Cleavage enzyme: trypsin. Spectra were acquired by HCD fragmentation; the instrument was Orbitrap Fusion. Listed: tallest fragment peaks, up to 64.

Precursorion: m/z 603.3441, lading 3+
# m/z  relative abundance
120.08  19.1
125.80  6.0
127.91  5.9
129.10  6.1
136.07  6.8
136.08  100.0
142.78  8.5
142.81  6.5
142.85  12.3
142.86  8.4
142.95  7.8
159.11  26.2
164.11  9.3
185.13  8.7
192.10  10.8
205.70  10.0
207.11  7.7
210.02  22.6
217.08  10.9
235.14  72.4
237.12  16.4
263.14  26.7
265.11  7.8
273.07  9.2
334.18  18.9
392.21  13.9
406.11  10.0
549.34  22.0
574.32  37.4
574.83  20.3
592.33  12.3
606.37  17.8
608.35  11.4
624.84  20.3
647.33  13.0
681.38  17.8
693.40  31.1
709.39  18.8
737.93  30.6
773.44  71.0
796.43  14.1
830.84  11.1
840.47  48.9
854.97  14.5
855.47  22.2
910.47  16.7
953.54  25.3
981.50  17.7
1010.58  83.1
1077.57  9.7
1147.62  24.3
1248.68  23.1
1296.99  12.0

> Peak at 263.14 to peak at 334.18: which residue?
The interval measures 71.04 and matches alanine (A), residue mass 71.04.

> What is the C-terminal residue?
Arginine (R)

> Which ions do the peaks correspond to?
549.34 [y5], 606.37 [y6], 693.40 [y7], 840.47 [y8], 953.54 [y9], 1010.58 [y10], 1147.62 [y11], 574.32 [y11++], 1248.68 [y12], 624.84 [y12++], 681.38 [y13++], 737.93 [y14++], 773.44 [y15++], 854.97 [y16++], 263.14 [b2], 334.18 [b3], 855.47 [b8], 235.14 [a2], 185.13 [int AI], 120.08 [F immonium], 136.08 [Y immonium]

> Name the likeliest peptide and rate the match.
VYAILTHGIFSGPAISR(+6)
Certainty: 99%

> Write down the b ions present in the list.
b2, b3 and b8.

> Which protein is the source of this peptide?
Ribose-phosphate pyrophosphokinase 1 (PRPS1, P60891), residues 244 to 260; the same sequence is also encoded elsewhere (other genes: 2).

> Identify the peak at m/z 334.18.
m/z 334.18: b3, the first 3 residues (VYA), charge 1+.

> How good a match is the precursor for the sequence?
The deviation from the calculated m/z of 603.3435 is +0.9 ppm.